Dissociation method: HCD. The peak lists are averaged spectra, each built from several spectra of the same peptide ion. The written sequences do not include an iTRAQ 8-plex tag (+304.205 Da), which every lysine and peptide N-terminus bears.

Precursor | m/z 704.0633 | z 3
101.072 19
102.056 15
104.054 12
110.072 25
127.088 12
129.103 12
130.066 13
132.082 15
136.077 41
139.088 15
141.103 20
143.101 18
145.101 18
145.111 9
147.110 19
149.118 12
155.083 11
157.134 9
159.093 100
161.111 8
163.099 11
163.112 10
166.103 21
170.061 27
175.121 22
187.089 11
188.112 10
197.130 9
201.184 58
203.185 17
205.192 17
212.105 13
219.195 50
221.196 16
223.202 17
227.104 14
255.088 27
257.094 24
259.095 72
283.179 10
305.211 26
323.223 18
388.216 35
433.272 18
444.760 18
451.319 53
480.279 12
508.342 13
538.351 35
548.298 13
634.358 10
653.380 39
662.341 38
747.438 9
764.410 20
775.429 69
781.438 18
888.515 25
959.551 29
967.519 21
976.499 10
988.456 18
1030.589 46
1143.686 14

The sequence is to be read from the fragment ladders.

Charge 3+ and m/z 704.0633 put the neutral mass of the precursor at 2109.168 Da.

Starting from water plus a proton (19.018), the y series reads from the C-terminus:
y1 451.319: +432.301 = K(+304.21)
y2 538.351: +87.032 = S
y3 653.380: +115.029 = D
y4 781.438: +128.058 = Q
y5 967.519: +186.081 = W
From the last y ion to the intact peptide (MH+): 1142.66 = a gap of unknown composition

b ladder, starting at 1.007 for a proton, read from the N-terminus:
b1 433.272: +432.265 = Q with the terminal +304.21
b2 548.298: +115.026 = D
b3 662.341: +114.043 = N
b4 775.429: +113.088 = L/I
b5 888.515: +113.086 = L/I
b6 959.551: +71.036 = A
b7 1030.589: +71.038 = A
b8 1143.686: +113.097 = L/I

Matched peptide: QDNLLAAIWQDSK. Calculated mass: 2109.168 Da. The mass differences alone cannot distinguish L from I.

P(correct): 0.99
Annotated peaks:
* 101.072 = imm Q
* 159.093 = imm W
* 305.211 = cleaved tag
* 433.272 = b1
* 451.319 = y1
* 538.351 = y2
* 548.298 = b2
* 653.380 = y3
* 662.341 = b3
* 747.438 = a4
* 764.410 = y4-17
* 775.429 = b4
* 781.438 = y4
* 888.515 = b5
* 959.551 = b6
* 967.519 = y5
* 1030.589 = b7
* 1143.686 = b8